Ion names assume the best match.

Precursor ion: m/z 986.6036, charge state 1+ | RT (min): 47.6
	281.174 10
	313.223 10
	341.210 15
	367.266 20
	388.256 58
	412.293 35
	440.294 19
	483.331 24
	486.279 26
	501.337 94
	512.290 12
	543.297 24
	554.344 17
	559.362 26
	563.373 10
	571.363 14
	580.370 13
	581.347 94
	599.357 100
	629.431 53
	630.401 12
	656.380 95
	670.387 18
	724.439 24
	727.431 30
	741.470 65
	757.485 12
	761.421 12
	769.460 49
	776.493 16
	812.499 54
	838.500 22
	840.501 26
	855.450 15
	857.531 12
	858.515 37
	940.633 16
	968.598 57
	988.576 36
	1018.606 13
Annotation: 313.223 y3-18, 388.256 y4, 412.293 KLGL internal, 486.279 b4, 501.337 y5, 571.363 a5, 581.347 b5-18, 599.357 b5, 629.431 y6, 656.380 b6, 741.470 a7, 769.460 b7, 776.493 y7, 812.499 a8, 840.501 b8, 968.598 p-18
ID: (pyro)-QVFKLGLAK 0.99
Modifications: cyclisation to pyroglutamate on the N-terminus | Elemental formula: C48H79N11O11 | Calculated mass: 985.5961 Da | Precursor error: +0.3 ppm | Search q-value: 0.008 | From protein: Small ribosomal subunit protein uS4 (RPS9, P46781) | Residues: 113-121 | Protein's organism: Homo sapiens | Order not fixed by the main ion series: Q1-V2

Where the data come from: This one is from Homo sapiens. Recorded for this sample: material: pancreatic islets; clinical group: non-diabetic donor; treatment: none (untreated); extract: HLA class I-bound peptides (W6/32 immunoprecipitation). No enzymatic digestion preceded the measurement of these peptides. The instrument was timsTOF SCP.